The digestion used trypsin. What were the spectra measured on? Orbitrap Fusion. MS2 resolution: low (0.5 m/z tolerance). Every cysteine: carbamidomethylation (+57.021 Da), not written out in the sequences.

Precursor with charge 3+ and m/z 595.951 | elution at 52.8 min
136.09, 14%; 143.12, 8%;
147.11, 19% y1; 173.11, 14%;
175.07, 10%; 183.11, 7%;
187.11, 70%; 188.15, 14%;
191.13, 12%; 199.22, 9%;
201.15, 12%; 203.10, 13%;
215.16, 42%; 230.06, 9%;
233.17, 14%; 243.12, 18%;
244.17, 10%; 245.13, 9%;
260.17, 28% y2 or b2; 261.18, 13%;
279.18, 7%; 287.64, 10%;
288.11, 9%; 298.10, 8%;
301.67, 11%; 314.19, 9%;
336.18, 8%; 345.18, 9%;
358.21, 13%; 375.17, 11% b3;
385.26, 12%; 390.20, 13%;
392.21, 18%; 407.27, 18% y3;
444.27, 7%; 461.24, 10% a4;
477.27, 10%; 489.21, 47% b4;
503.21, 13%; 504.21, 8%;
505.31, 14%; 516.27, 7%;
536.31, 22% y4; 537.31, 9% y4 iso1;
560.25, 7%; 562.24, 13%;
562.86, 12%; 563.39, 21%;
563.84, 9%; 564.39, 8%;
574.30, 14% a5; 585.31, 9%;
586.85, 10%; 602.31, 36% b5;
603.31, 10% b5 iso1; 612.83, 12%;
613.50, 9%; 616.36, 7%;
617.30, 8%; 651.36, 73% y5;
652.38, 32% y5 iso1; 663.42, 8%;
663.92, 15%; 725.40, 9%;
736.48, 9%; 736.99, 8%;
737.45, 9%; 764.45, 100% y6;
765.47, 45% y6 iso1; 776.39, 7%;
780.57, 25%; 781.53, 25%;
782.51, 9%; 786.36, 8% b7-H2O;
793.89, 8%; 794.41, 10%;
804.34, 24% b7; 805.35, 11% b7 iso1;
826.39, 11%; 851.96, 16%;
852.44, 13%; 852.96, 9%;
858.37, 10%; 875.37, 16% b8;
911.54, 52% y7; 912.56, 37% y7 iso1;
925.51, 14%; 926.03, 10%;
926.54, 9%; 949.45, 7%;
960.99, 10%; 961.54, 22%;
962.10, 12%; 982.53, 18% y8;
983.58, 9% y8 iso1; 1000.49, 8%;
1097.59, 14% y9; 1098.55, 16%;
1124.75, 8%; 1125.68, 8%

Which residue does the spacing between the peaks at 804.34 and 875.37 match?
The gap equals 71.03 and corresponds to alanine (A), which has a residue mass of 71.04.

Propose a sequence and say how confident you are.
VCDNISDAFLDEFLK, near certain

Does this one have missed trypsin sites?
None were missed.

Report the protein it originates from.
Methionine adenosyltransferase (Nmar_0085, A9A124), residues 20 to 34.

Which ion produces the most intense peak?
The annotation at m/z 764.45 is y6, which stands for the last 6 residues (LDEFLK), charge 1+.

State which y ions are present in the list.
y1, y3, y4, y5, y6, y7, y8 and y9.